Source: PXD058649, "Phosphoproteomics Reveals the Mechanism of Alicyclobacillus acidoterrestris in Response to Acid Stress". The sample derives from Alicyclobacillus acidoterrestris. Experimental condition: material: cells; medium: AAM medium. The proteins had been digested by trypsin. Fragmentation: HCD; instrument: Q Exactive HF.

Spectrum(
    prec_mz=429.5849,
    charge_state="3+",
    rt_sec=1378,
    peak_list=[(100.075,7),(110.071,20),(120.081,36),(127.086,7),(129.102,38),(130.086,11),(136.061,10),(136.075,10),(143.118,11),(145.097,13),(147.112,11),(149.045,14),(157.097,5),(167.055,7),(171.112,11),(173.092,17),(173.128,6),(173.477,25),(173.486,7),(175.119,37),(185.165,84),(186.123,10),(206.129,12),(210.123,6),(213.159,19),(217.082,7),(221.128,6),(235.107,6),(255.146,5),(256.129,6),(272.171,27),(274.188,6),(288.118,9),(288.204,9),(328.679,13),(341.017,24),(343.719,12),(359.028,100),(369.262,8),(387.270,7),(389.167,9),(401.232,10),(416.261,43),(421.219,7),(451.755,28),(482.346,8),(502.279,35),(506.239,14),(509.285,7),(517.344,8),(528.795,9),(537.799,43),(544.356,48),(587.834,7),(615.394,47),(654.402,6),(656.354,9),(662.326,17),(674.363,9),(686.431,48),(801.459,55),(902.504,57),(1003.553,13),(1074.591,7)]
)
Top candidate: IVATTDAAKGALR
Confidence: 0.99
Next best: none in contention
Molecular formula: C55H99N17O18
Precursor mass error: -2.0 ppm
Bond coverage: 10 of 12
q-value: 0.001
Source protein: Glucose-6-phosphate isomerase (pgi, T0CJK8)
Position in protein: 173-185
Species: Alicyclobacillus acidoterrestris
Order not shown by the fragments: I1-V2, G10-A11
Annotated peaks: VA-CO internal = 143.118, AT-CO internal = 145.097, VA internal = 171.112, AT internal = 173.092, y1 = 175.119, a2 = 185.165, KG internal = 186.123, b2 = 213.159, TD internal = 217.082, TDA internal = 288.118, y2 = 288.204, y7²⁺ = 343.719, ATTD internal = 389.167, y8²⁺ = 401.232, y4 = 416.261, y9²⁺ = 451.755, y10²⁺ = 502.279, y11-H2O²⁺ = 528.795, y11²⁺ = 537.799, y5 = 544.356, y6 = 615.394, y7 = 686.431, y8 = 801.459, y9 = 902.504, y10 = 1003.553, y11 = 1074.591